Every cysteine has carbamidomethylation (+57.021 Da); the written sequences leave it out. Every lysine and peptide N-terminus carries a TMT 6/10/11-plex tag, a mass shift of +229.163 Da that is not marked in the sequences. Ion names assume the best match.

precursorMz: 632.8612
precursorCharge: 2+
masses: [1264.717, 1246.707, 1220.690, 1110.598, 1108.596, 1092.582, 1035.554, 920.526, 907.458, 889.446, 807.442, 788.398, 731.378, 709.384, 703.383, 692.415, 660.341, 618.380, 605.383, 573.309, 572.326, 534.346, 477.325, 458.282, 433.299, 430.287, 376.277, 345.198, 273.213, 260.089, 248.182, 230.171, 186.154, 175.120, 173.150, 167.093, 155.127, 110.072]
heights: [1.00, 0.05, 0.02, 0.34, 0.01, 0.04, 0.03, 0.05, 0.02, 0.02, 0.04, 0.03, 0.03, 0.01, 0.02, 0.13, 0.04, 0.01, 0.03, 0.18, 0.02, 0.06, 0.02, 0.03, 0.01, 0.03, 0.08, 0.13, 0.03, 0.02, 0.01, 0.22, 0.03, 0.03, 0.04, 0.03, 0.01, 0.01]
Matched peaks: 1264.72 (parent), 230.17 (cleaved tag), 573.31 (b3), 345.20 (b1), 692.42 (y5), 376.28 (y1), 534.35 (y3), 920.53 (y7), 660.34 (b4), 807.44 (y6), 731.38 (b5), 605.38 (y4), 458.28 (b2), 788.40 (b6), 430.29 (a2), 477.33 (y2), 703.38 (a5), 889.45 (b7)
Peptide call: DLDSAGTK, probability 99%
Modified residues: only the fixed ones
Elemental formula: C48[13C]8H95N11[15N]2O19
Calculated mass: 1263.7076 Da
Error: +0.2 ppm
Bonds covered: 7 of 7
Organism: Cupriavidus necator
Residues the ladder does not order: none

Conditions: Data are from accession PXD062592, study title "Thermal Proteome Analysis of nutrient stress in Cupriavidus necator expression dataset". Organism(s): Cupriavidus necator H16. Experimental condition: strain: H16; material: cells. The protein sample was treated with trypsin for digestion. Spectra were acquired on Q Exactive. Fragment peaks have been charge-reduced to 1+ wherever their charge could be determined.